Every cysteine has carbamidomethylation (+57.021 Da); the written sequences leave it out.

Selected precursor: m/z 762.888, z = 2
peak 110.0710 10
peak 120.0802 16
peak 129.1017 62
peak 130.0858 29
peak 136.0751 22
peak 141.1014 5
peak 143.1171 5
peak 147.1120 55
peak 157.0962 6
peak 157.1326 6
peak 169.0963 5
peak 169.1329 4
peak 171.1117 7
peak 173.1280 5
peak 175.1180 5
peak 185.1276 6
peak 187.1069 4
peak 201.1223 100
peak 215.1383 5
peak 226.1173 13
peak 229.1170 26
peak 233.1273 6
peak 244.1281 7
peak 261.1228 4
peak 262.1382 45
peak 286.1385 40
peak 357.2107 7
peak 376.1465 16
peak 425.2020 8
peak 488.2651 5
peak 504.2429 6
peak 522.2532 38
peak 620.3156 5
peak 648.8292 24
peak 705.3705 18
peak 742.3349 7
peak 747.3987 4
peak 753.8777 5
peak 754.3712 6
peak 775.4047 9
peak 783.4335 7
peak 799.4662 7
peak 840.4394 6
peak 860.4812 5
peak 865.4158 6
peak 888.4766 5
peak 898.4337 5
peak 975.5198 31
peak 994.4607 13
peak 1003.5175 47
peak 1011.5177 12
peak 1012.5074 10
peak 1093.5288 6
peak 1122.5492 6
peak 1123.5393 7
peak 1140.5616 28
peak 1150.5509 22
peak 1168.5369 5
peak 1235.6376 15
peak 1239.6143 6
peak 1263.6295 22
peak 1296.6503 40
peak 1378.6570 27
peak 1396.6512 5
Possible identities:
1. DIGVELRGYPYDK	99%
Modified residues: none; Bonds covered: 11 of 12; Stretches of unproven order: G8-Y9
Matched peaks: 147.1120: y1; 262.1382: y2; 425.2020: y3; 522.2532: y4; 742.3349: y6; 898.4337: y7; 1011.5177: y8; 1140.5616: y9; 620.3156: y10++; 1296.6503: y11; 648.8292: y11++; 705.3705: y12++; 229.1170: b2; 286.1385: b3; 783.4335: b7; 1003.5175: b9; 1263.6295: b11; 1378.6570: b12; 129.1017: y1-H2O; 130.0858: y1-NH3; 244.1281: y2-H2O; 504.2429: y4-H2O; 1122.5492: y9-H2O; 1123.5393: y9-NH3; 201.1223: a2; 975.5198: a9; 1235.6376: a11; 753.8777: prec-H2O++; 754.3712: prec-NH3++; 143.1171: internal IG-CO; 157.0962: internal GV; 171.1117: internal IG; 233.1273: internal YP-CO; 261.1228: internal YP; 376.1465: internal PYD; 136.0751: imm Y

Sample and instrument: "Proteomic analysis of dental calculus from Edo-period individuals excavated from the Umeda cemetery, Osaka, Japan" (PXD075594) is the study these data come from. The sample: organism: Homo sapiens; material: dental calculus (archaeological). Cleavage enzyme: trypsin. Acquisition details: instrument Q Exactive Plus, fragmentation HCD.